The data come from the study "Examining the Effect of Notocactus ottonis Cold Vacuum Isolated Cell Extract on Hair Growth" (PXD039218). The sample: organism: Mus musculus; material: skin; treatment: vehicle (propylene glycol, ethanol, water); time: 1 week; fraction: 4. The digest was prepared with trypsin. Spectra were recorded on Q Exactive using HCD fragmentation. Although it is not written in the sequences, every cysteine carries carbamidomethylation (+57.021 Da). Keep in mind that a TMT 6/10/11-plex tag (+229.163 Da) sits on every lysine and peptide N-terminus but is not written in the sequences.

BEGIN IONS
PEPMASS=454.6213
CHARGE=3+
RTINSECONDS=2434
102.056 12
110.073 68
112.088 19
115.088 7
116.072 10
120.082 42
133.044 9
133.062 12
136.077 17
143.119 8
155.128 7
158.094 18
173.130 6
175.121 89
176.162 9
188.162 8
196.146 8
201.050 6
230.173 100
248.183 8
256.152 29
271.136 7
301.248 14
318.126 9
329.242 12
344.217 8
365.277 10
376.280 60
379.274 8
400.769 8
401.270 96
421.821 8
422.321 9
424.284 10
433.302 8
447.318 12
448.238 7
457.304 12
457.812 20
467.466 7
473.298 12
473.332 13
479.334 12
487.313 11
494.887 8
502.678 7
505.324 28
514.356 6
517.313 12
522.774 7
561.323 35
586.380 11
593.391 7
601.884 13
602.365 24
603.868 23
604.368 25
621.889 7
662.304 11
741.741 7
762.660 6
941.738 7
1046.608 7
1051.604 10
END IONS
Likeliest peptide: VKDILCR
Probability: 0.98
Molecular formula: C54[13C]8H110N14[15N]2O15S
Calculated monoisotopic mass: 1360.8266 Da
Error: +11.3 ppm
Bond coverage: 5 of 6
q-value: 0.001
Stretches of unproven order: K2-D3
Peak assignments:
112.088  imm. R-NH3
133.044  imm. C(cam)
158.094  y1-NH3
175.121  y1
230.173  cleaved tag
301.248  a1
318.126  y2-NH3
329.242  b1
401.270  b3^2
448.238  y3
457.812  b4^2
514.356  b5^2
517.313  y6^2
561.323  y4
586.380  internal KDI